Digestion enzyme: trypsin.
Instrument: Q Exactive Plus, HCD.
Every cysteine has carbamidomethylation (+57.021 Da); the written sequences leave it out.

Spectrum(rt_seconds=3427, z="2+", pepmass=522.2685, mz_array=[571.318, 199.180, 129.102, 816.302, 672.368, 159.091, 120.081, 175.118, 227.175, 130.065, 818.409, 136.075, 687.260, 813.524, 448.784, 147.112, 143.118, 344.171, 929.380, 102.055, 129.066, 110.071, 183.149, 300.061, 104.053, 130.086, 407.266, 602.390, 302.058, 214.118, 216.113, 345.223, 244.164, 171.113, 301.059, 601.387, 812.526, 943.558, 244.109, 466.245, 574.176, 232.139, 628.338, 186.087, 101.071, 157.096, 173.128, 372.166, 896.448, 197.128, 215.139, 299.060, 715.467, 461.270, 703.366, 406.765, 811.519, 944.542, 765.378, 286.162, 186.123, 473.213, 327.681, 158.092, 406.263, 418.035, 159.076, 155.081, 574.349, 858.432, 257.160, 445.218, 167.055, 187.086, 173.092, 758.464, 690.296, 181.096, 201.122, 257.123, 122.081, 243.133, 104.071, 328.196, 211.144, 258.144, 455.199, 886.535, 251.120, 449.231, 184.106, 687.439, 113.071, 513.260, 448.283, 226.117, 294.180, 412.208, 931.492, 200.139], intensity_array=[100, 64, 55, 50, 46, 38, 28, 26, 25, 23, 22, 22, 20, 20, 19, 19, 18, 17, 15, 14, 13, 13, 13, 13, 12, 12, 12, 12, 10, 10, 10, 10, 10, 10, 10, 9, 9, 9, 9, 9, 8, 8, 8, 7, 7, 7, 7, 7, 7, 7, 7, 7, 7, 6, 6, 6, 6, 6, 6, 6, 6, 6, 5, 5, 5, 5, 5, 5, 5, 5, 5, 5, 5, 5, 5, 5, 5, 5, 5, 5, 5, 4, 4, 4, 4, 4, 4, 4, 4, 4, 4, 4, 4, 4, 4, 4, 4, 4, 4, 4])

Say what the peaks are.
* 175.118 = y1
* 232.139 = y2
* 345.223 = y3
* 571.318 = y5
* 286.162 = y5^2+
* 672.368 = y6
* 129.066 = b2
* 186.087 = b3
* 372.166 = b4
* 473.213 = b5
* 328.196 = y3-17
* 327.681 = y6-18^2+
* 449.231 = y8-18^2+
* 455.199 = b5-18
* 101.071 = a2
* 158.092 = a3
* 344.171 = a4
* 445.218 = a5
* 513.260 = precursor-18^2+
* 102.055 = immonium E
* 159.091 = immonium W

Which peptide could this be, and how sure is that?
AGGWTPELGR, 0.99

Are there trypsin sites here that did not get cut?
No, none.

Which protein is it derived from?
MAT1 centre domain-containing protein (AXG93_4448s1000, A0A176VFG2), residues 174 to 183.